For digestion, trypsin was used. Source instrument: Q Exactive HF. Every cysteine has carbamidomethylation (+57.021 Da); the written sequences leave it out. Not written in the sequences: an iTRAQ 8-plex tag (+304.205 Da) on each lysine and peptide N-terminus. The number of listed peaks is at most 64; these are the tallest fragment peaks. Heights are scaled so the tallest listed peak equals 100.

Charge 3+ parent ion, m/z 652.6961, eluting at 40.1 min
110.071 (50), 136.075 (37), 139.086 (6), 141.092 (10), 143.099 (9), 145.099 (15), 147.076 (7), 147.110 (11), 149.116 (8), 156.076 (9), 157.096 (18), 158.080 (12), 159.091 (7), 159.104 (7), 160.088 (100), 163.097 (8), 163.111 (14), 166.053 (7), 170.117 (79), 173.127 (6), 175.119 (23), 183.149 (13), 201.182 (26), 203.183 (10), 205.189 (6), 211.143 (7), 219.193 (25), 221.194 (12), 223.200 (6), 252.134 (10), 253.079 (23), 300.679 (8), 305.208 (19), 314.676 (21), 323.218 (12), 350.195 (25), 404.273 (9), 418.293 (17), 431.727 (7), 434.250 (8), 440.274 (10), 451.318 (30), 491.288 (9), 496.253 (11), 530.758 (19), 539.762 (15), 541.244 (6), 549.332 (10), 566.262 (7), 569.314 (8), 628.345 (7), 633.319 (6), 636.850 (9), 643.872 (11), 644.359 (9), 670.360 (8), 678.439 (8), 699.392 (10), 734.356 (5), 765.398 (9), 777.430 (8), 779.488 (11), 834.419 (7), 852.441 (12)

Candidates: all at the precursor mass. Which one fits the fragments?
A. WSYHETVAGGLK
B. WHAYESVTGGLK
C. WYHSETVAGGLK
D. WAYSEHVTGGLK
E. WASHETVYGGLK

WHAYESVTGGLK, option B.

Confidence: near certain
Peaks accounted for: 110.071 [Imm-H] | 136.075 [Imm-Y] | 159.091 [Imm-W] | 305.208 [cleaved tag] | 314.676 [b_2 2+] | 350.195 [b_3 2+] | 431.727 [b_4 2+] | 451.318 [y_1] | 491.288 [b_1] | 496.253 [b_5 2+] | 530.758 [b_6-H2O 2+] | 539.762 [b_6 2+] | 628.345 [b_2] | 678.439 [y_4] | 699.392 [b_3] | 779.488 [y_5]